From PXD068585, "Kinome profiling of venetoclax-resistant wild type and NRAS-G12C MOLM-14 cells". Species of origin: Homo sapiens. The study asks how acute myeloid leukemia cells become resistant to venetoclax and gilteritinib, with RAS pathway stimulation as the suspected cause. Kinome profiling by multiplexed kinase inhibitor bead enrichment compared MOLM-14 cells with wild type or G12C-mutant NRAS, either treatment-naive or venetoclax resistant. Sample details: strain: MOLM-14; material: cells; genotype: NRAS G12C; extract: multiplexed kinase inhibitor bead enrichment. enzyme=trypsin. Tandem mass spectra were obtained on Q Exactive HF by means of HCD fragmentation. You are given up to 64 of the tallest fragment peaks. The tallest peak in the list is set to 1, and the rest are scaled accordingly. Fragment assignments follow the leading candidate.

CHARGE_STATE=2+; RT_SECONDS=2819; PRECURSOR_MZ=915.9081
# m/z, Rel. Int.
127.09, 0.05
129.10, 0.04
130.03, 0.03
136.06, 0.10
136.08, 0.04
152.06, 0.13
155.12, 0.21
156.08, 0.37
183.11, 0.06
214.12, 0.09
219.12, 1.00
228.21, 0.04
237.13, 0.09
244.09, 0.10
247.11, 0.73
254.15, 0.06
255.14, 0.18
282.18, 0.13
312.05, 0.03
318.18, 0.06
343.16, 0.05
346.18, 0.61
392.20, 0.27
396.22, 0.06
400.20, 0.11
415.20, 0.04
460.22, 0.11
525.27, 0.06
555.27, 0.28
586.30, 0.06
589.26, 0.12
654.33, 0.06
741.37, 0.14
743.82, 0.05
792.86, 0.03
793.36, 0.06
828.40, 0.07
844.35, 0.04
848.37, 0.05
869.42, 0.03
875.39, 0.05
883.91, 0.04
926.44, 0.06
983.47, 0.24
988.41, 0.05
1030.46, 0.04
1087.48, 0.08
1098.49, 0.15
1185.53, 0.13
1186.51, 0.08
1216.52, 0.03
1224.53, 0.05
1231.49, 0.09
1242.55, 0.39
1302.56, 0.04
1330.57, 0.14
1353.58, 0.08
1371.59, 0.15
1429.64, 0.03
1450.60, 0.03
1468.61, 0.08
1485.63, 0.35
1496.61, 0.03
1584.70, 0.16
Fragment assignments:
  156.08 y1 +H
  255.14 y2 +V
  392.20 y3 +H
  555.27 y4 +Y
  654.33 y5 +V
  741.37 y6 +S
  869.42 y7 +Q
  926.44 y8 +G
  983.47 y9 +G
  1098.49 y10 +D
  1185.53 y11 +S
  1242.55 y12 +G
  1371.59 y13 +E
  1485.63 y14 +N
  1584.70 y15 +V
  792.86 y15++
  247.11 b2 +M(ox)V
  346.18 b3 +V
  460.22 b4 +N
  589.26 b5 +E
  237.13 y2-H2O
  1224.53 y12-H2O
  1353.58 y13-H2O
  1468.61 y14-NH3
  183.11 b2-CH4SO
  282.18 b3-CH4SO
  396.22 b4-CH4SO
  525.27 b5-CH4SO
  219.12 a2
  318.18 a3
  883.91 precursor-CH4SO++
  214.12 internal VN
  244.09 internal NE
  343.16 internal VNE
  400.20 internal VYH
  136.08 imm. Y
  793.36 y15++ M+1
First choice: M(ox)VVNEGSDGGQSVYHVH 99%
Mods: oxidation on M1; Molecular formula: C76H115N23O28S; Theoretical neutral mass: 1829.8003 Da; Intensity explained: 80%; Cleavages seen: 15 of 16; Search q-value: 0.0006; Neutral mass: 1829.802 Da; Residues the ladder does not order: M1-V2